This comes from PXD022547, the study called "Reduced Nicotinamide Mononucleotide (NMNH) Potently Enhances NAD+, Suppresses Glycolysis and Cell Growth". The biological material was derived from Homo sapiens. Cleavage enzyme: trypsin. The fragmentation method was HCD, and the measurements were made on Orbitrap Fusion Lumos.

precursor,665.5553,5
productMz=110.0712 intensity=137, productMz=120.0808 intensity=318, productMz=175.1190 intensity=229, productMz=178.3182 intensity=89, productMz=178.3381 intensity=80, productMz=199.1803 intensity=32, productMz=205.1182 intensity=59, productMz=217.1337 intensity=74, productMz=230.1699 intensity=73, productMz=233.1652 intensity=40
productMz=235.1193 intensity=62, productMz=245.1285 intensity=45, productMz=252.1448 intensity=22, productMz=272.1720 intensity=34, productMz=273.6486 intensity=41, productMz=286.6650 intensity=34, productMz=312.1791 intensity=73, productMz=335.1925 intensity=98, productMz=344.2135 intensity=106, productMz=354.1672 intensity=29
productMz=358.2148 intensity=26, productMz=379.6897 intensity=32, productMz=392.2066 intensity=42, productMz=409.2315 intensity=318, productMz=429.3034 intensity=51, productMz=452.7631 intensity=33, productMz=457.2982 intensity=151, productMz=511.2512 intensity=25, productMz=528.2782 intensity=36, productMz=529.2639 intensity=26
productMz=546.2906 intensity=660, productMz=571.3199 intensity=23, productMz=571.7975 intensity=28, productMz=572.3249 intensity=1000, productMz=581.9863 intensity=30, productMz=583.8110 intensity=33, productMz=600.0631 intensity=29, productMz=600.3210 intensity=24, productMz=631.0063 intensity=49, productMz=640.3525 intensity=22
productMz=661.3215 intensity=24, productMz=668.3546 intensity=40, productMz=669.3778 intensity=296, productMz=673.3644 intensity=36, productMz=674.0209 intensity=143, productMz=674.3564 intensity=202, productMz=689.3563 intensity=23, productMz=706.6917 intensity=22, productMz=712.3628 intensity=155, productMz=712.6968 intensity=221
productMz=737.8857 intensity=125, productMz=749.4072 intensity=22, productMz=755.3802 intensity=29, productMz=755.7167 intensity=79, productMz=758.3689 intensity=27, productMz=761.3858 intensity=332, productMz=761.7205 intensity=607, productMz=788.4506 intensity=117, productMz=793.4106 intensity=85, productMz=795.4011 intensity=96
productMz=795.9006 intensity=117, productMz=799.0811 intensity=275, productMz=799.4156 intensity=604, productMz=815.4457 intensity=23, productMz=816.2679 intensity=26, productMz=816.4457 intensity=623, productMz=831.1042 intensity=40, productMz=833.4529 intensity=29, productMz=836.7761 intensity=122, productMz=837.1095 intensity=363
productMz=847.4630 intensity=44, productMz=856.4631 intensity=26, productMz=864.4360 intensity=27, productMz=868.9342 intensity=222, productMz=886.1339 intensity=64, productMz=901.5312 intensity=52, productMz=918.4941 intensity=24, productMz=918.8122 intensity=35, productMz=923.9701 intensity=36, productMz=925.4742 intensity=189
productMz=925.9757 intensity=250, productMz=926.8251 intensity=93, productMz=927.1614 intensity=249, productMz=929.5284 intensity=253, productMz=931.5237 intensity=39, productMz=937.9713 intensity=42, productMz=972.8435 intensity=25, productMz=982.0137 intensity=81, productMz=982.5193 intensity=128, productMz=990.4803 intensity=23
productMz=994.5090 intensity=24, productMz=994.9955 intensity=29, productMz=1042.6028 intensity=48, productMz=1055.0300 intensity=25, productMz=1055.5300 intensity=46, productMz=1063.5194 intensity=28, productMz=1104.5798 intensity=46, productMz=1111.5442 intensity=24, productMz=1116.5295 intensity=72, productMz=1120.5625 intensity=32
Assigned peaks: 110.0712 Imm-H; 120.0808 Imm-F; 175.1190 y1; 205.1182 y3²⁺; 217.1337 int. PF-CO; 230.1699 tag ion; 235.1193 int. HP; 245.1285 int. PF; 273.6486 y4²⁺; 312.1791 y2; 344.2135 b1; 358.2148 int. PFL; 379.6897 y6²⁺; 392.2066 y3-NH3; 409.2315 y3; 429.3034 a2; 457.2982 b2; 528.2782 y4-H2O; 529.2639 y4-NH3; 546.2906 y4; 572.3249 b3; 581.9863 y14³⁺; 631.0063 y15³⁺; 661.3215 y5; 669.3778 b4; 674.0209 y16³⁺; 674.3564 y16³⁺ 13C; 712.3628 y17³⁺; 712.6968 y17³⁺ 13C; 749.4072 int. DEFK[TMT6plex]; 758.3689 y6; 761.3858 y18³⁺; 761.7205 y18³⁺ 13C; 788.4506 a5; 799.0811 y19³⁺; 799.4156 b5-NH3; 816.4457 b5; 836.7761 y20³⁺; 901.5312 a6; 926.8251 b21³⁺; 927.1614 b21³⁺ 13C; 929.5284 b6; 1116.5295 y10
Proposed peptide: [TMT6plex]-NLDPFLLFDEFK[TMT6plex]GGRPGGFPDHPHR (firm)
PTMs: a TMT 6/10/11-plex tag on the N-terminus and a TMT 6/10/11-plex tag on K12
Error: -0.1 ppm
Bonds covered: 18 of 24
Protein: Pirin (PIR, O00625)
Residues: 35-59
Species: Homo sapiens
Precursor neutral mass: 3322.740 Da
Order not fixed by the main ion series: K12-R15, P16-F19